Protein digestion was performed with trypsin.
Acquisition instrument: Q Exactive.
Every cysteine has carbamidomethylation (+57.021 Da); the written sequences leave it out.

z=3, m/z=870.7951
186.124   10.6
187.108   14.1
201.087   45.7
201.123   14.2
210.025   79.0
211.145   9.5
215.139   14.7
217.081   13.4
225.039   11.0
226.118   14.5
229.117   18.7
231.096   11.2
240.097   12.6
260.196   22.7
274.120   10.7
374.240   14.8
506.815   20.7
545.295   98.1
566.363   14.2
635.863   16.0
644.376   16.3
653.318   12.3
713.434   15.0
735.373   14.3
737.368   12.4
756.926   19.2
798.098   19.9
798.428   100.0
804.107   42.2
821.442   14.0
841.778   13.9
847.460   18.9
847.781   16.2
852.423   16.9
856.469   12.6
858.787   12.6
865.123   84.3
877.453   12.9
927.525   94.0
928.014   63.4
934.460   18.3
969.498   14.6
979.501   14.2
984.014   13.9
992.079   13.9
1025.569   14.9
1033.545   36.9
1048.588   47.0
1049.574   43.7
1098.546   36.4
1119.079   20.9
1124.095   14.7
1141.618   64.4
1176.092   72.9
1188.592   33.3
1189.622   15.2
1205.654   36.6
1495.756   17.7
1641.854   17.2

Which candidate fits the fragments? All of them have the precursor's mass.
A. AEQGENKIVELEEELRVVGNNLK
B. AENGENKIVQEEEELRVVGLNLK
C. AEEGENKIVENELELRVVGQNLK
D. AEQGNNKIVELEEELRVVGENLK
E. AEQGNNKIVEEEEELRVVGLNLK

AEQGENKIVELEEELRVVGNNLK (A). Matched b and y ions: 22 for A, 6 for B, 6 for C, 7 for D and 7 for E.

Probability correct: 99%
Interpreted peaks:
b2: 201.09
int. VE-CO: 201.12
int. VE: 229.12
y2: 260.20
y3: 374.24
y9++: 506.82
y5: 545.30
y11++: 635.86
y6: 644.38
b13++: 735.37
y13++: 756.93
y21+++: 804.11
y14++: 821.44
b8-H2O: 852.42
precursor-NH3+++: 865.12
y16++: 927.53
b16++: 934.46
b9: 969.50
b17++: 984.01
b18++: 1033.55
y18++: 1048.59
b10: 1098.55
b20++: 1119.08
y20++: 1141.62
b21++: 1176.09
y21++: 1205.65
y14: 1641.85